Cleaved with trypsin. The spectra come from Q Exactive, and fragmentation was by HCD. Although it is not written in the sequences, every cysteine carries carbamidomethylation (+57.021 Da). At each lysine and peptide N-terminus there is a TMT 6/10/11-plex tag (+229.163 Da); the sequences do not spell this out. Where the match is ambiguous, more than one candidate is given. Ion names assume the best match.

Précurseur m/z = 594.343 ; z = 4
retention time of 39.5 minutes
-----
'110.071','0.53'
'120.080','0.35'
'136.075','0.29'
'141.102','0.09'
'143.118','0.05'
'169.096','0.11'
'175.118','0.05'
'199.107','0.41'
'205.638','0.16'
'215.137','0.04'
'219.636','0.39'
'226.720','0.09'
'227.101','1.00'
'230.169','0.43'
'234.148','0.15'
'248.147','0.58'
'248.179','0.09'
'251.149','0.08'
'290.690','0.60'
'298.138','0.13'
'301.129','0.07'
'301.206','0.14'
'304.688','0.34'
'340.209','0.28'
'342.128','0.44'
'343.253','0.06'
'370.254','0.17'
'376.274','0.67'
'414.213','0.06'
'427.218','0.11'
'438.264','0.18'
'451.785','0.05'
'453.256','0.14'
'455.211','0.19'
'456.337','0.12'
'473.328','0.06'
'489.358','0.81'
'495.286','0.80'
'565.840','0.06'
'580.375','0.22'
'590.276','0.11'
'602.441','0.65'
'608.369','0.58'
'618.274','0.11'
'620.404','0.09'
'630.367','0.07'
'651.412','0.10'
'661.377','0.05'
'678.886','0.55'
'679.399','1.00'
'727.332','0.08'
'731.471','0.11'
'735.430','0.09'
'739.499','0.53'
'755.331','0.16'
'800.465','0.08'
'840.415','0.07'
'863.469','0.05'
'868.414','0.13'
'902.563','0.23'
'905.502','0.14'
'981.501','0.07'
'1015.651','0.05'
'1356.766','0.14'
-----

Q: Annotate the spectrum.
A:
| m/z | ion |
|---|---|
| 376.274 | y1 +K |
| 489.358 | y2 +I |
| 602.441 | y3 +L |
| 739.499 | y4 +H |
| 370.254 | y4++ |
| 902.563 | y5 +Y |
| 451.785 | y5++ |
| 1015.651 | y6 +L |
| 565.840 | y7++ +D |
| 630.367 | y8++ +E |
| 1356.766 | y9 +P |
| 678.886 | y9++ |
| 735.430 | y10++ +I |
| 301.206 | b1 +A |
| 438.264 | b2 +H |
| 219.636 | b2++ |
| 495.286 | b3 +G |
| 248.147 | b3++ |
| 608.369 | b4 +L |
| 304.688 | b4++ |
| 340.209 | b5++ +A |
| 905.502 | b7 +PE |
| 453.256 | b7++ |
| 580.375 | a4 |
| 141.102 | int. AP-CO |
| 169.096 | int. AP |
| 199.107 | int. PE-CO |
| 227.101 | int. PE |
| 251.149 | int. HL |
| 298.138 | int. APE |
| 301.129 | int. YH |
| 342.128 | int. PED |
| 414.213 | int. LYH |
| 455.211 | int. IPED |
| 618.274 | int. PEDLY |
| 755.331 | int. PEDLYH |
| 110.071 | imm. H |
| 136.075 | imm. Y |
| 230.169 | intact tag |

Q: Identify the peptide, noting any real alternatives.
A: AHGLAPEIPEDLYHLIK
Estimated probability: 99%
Other contenders: -